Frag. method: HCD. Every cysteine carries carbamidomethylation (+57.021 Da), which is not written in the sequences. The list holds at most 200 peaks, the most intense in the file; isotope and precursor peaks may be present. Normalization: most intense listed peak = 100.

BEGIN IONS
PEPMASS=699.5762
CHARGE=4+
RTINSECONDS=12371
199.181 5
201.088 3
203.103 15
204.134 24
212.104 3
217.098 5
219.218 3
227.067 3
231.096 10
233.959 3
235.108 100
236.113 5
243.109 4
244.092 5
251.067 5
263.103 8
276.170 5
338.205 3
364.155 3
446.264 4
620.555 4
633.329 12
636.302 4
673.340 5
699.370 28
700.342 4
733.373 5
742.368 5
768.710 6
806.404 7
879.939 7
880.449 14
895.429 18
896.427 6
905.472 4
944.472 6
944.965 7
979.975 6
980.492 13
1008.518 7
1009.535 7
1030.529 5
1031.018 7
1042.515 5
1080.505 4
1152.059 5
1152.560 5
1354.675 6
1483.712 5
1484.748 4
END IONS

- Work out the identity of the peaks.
  y2 +GK: 204.13
y6: 633.33
y8 +FD: 895.43
y9 +L: 1008.52
y12 +AFQ: 1354.68
y13 +E: 1483.71
y13 2+: 742.37
y14 2+ +K: 806.40
y15 2+ +F: 879.94
y16 2+ +E: 944.47
y17 2+ +A: 979.98
y18 2+ +T: 1030.53
y20 2+ +DQ: 1152.06
b2 +DF: 263.10
b3 +T: 364.16
a2: 235.11
internal-AE: 201.09
internal-TE-CO: 203.10
internal-TE: 231.10
internal-DQ: 244.09
internal-FK: 276.17
a2 M+1: 236.11
y15 2+ M+1: 880.45
y8 M+1: 896.43
y20 2+ M+1: 1152.56

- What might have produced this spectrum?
  1. DFTEDQTAEFKEAFQLFDRTGDGK: 0.99

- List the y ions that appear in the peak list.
  y2, y6, y8, y9, y12, y13, y14, y15, y16, y17, y18 and y20.

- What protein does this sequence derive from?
  Myosin light polypeptide 6 (MYL6, P60660), residues 3 to 26.

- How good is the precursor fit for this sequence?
  Referenced to the computed m/z of 699.5753, the error is +1.2 ppm.

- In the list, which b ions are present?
  b2 and b3.